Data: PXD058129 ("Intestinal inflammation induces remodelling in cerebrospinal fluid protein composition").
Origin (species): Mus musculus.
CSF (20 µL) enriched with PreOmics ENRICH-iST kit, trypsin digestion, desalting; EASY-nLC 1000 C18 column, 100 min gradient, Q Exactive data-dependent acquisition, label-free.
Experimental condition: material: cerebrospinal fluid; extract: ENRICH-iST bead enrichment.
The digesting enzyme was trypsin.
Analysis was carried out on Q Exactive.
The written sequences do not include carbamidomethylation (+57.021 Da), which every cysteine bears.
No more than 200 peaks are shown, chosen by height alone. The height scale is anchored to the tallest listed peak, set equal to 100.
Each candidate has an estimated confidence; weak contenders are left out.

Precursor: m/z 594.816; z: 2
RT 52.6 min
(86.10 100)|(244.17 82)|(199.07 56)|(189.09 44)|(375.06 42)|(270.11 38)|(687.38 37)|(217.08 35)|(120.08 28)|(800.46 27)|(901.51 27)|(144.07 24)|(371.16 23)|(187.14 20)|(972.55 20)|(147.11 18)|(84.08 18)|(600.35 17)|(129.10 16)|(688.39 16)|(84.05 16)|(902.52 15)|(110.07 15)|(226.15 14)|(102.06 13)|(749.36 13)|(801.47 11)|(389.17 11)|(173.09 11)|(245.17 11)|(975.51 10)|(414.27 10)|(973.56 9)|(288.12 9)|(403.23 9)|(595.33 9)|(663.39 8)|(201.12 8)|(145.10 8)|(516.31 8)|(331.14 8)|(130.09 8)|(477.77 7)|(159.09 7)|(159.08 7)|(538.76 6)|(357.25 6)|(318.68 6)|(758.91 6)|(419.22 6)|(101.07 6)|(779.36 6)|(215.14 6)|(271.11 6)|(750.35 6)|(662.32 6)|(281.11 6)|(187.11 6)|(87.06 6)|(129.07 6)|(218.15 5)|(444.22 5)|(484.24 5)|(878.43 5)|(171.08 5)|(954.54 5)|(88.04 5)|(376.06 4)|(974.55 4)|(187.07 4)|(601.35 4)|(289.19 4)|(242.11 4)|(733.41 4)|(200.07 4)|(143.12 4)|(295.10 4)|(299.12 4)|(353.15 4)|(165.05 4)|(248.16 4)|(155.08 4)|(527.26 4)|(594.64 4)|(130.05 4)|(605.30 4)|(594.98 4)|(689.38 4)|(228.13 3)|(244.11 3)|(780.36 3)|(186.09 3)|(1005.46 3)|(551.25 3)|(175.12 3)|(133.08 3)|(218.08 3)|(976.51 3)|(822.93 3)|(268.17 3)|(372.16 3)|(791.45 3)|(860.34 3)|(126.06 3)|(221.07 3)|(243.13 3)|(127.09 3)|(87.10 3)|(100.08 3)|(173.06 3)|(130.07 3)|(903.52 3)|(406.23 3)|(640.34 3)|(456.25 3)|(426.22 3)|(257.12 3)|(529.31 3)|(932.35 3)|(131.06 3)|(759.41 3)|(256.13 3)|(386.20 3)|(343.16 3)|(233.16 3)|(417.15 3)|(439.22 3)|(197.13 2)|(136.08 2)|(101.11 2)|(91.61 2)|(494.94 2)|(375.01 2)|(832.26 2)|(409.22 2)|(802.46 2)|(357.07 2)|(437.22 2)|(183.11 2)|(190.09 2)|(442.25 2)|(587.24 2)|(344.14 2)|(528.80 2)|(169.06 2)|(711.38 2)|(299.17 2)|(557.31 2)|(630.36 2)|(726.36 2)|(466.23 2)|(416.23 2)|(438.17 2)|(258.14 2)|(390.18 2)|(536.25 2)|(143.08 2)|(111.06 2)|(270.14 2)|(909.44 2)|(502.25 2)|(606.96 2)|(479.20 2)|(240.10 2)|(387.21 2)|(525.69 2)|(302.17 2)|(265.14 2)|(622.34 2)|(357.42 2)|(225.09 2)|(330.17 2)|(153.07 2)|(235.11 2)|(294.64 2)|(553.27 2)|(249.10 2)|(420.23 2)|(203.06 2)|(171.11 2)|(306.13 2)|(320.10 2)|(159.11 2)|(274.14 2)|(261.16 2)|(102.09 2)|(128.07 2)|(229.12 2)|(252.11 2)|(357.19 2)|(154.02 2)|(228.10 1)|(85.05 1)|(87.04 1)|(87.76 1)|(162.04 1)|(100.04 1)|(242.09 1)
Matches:
  DTATLSWGLPK - firm
Elemental formula: C54H85N13O17; Theoretical neutral mass: 1187.6186 Da; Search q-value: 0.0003; Protein: Neural cell adhesion molecule L1-like protein (Chl1, P70232); Species: Mus musculus; Observed mass: 1187.617 Da
Explained peaks:
- 86.10: imm L/I
- 244.17: y2
- 199.07: b2-H2O
- 189.09: a2
- 270.11: b3-H2O
- 687.38: y6
- 217.08: b2
- 800.46: y7
- 901.51: y8
- 371.16: b4-H2O
- 187.14: internal TL-CO
- 972.55: y9
- 147.11: y1
- 84.08: imm K-NH3
- 600.35: y5
- 129.10: y1-H2O
- 688.39: y6 13C
- 902.52: y8 13C
- 226.15: y2-H2O
- 801.47: y7 13C
- 389.17: b4
- 173.09: internal TA
- 245.17: y2 13C
- 414.27: y4
- 973.56: y9 13C
- 288.12: b3
- 201.12: internal LS
- 145.10: internal TA-CO
- 331.14: internal SWG
- 130.09: y1-NH3
- 477.77: y9-H2O++
- 159.09: imm W
- 357.25: y3
- 215.14: internal TL
- 271.11: b3-H2O 13C
- 444.22: internal LSWG
- 484.24: b5-H2O
- 954.54: y9-H2O
- 88.04: a1
- 601.35: y5 13C
- 200.07: b2-H2O 13C
- 143.12: internal GL-CO
- 155.08: internal TA-H2O
- 218.08: b2 13C
- 268.17: internal GLP
- 372.16: b4-H2O 13C
- 87.10: imm L/I 13C
- 903.52: y8 13C2
- 256.13: internal TAT-H2O
- 197.13: internal TL-H2O
- 101.11: imm K
- 183.11: internal LS-H2O
- 190.09: a2 13C
- 442.25: y8-H2O++
- 502.25: b5
- 302.17: internal TLS
- 171.11: internal GL
- 274.14: internal TAT